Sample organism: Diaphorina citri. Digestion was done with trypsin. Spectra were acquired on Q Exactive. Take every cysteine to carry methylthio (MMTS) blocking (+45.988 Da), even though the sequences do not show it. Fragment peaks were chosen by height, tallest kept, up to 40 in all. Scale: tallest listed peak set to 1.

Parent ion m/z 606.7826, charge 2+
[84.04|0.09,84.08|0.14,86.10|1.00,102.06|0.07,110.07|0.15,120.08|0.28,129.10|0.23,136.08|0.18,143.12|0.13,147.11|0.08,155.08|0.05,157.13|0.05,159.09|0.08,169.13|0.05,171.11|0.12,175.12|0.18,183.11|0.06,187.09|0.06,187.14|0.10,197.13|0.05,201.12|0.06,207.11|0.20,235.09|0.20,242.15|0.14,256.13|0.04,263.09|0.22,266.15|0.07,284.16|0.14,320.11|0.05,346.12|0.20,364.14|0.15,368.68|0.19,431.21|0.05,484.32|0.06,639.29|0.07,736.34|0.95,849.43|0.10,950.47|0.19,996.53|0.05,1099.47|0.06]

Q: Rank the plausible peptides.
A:
1. ICTLPGMFER 0.99

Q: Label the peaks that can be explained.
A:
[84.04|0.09 Imm-E-H2O,84.08|0.14 ?,86.10|1.00 Imm-L/I,102.06|0.07 Imm-E,110.07|0.15 ?,120.08|0.28 Imm-F,129.10|0.23 ?,136.08|0.18 ?,143.12|0.13 ?,147.11|0.08 ?,155.08|0.05 internal PG,157.13|0.05 ?,159.09|0.08 ?,169.13|0.05 ?,171.11|0.12 ?,175.12|0.18 y1+,183.11|0.06 ?,187.09|0.06 ?,187.14|0.10 ?,197.13|0.05 ?,201.12|0.06 ?,207.11|0.20 ?,235.09|0.20 a2+,242.15|0.14 ?,256.13|0.04 ?,263.09|0.22 b2+,266.15|0.07 ?,284.16|0.14 ?,320.11|0.05 ?,346.12|0.20 b3-H2O+,364.14|0.15 b3+,368.68|0.19 y6++,431.21|0.05 ?,484.32|0.06 ?,639.29|0.07 y5+,736.34|0.95 y6+,849.43|0.10 y7+,950.47|0.19 y8+,996.53|0.05 ?,1099.47|0.06 y9+]

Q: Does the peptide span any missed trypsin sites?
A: It has none.